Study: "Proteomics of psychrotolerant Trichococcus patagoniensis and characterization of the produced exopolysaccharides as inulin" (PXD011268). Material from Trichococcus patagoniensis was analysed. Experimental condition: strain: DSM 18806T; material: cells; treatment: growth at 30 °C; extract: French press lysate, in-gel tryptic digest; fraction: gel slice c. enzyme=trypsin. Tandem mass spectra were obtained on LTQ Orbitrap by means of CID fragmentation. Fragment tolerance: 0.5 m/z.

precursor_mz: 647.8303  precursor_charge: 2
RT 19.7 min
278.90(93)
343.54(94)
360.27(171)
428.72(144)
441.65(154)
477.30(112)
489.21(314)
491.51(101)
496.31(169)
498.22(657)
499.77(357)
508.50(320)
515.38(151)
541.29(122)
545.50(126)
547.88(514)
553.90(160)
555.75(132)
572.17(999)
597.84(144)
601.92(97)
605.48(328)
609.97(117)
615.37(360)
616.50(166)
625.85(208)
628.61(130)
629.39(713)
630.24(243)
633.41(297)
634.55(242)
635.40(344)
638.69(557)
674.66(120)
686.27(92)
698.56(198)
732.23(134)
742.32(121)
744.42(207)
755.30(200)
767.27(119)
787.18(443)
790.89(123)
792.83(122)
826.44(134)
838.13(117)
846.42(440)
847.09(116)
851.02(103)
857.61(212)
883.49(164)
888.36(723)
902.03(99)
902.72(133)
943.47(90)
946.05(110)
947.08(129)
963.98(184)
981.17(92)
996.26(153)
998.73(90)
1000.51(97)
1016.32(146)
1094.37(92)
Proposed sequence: M[+15.9949]MQTTNQIALK (0.55) or MM[+15.9949]QTTNQIALK (0.45)
The peaks do not settle the modification site.
Source protein: Aspartate carbamoyltransferase (pyrB, A0A2T5IL26) | Organism: Trichococcus patagoniensis
Identified fragments, taking the likeliest candidate:
278.90 → b2+
343.54 → y6++
508.50 → y9++
572.17 → y5+
638.69 → prec-H2O++
686.27 → y6+
787.18 → y7+
851.02 → b7+
888.36 → y8+
1016.32 → y9+